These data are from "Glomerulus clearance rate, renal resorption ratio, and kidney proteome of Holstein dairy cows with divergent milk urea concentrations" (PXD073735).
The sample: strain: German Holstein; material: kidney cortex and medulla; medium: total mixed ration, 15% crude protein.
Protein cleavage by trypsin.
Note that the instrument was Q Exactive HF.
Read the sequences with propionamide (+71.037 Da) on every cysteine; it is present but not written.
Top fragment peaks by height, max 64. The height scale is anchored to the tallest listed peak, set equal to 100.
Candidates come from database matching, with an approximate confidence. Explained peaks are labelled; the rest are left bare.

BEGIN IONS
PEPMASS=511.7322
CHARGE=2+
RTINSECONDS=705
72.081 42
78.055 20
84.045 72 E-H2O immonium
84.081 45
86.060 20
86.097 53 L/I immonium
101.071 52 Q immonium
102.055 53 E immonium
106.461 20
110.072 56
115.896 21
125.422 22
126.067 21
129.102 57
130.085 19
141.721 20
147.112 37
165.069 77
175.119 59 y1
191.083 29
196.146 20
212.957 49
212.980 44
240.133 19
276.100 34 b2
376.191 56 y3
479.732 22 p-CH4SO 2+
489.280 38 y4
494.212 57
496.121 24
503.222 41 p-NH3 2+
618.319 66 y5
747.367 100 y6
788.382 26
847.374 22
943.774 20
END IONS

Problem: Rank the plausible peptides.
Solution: M(ox)QEELNSR - 0.99

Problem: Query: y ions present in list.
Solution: y1, y3, y4, y5 and y6.

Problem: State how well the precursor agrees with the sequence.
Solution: The calculated value is m/z 511.7322, and the resulting error is 0.0 ppm.

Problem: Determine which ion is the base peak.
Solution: The m/z 747.367 peak is y6, meaning the last 6 residues (EELNSR), charge 1+.